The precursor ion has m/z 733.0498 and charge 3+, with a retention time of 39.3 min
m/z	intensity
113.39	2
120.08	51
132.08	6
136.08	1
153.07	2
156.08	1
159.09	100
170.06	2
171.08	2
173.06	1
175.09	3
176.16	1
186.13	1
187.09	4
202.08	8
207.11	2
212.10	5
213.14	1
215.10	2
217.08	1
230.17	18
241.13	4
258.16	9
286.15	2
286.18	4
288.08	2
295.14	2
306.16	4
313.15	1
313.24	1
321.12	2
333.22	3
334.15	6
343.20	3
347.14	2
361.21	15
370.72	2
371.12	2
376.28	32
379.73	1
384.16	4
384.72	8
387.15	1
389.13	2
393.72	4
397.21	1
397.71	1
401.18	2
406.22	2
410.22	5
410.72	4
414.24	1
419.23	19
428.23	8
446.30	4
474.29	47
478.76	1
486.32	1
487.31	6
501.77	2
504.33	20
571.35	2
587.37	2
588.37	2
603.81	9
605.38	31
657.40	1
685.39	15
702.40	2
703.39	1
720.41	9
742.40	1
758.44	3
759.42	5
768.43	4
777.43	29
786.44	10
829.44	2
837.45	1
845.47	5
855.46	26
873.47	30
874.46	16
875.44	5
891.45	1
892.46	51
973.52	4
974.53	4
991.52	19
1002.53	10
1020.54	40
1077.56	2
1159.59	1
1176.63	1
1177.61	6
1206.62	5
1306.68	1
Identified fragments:
y1 +K(+229.16)	376.28
y2 +Q	504.33
y3 +T	605.38
y4 +D	720.41
y5 +G	777.43
y6 +D	892.46
y7 +V	991.52
y8 +W	1177.61
b1 +(+229.16)-M	361.21
b2 +L	474.29
b3 +P	571.35
b4 +N	685.39
b5 +T	786.44
b6 +S	873.47
b7 +F	1020.54
b8 +W	1206.62
y2-H2O	486.32
y2-NH3	487.31
y3-H2O	587.37
y4-H2O	702.40
y5-H2O	759.42
y7-H2O	973.52
y8-H2O	1159.59
b5-H2O	768.43
b6-H2O	855.46
b7-H2O	1002.53
a1	333.22
a2	446.30
a4	657.40
a5	758.44
a6	845.47
int. DG	173.06
int. PN	212.10
int. VD	215.10
int. DT	217.08
int. WV-CO	258.16
int. WV	286.15
int. DGD	288.08
int. PNT-H2O	295.14
int. FW-CO	306.16
int. PNT	313.15
int. FW	334.15
int. VDGD	387.15
int. DGDT	389.13
int. WVD	401.18
immonium F	120.08
immonium W	159.09
tag ion	230.17
y7-H2O isotope	974.53
Sequence: (+229.16)-MLPNTSFWVDGDTQK(+229.16) - very high
Precursor error: -0.7 ppm | Share of listed intensity explained: 80% | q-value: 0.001 | From protein: Phenylacetic acid degradation bifunctional protein PaaZ (paaZ, A0A411DSJ9) | Location: 117-131 | Measured neutral mass: 2196.128 Da | Residues the ladder does not order: none

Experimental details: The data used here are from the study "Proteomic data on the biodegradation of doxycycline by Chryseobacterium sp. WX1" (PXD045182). Source organism: Chryseobacterium sp. P567. The sample: strain: WX1; material: cells; time: 24 h; medium: doxycycline degradation medium. Enzymatic digestion was performed using trypsin. MS/MS on Orbitrap Exploris 480, fragmentation by HCD.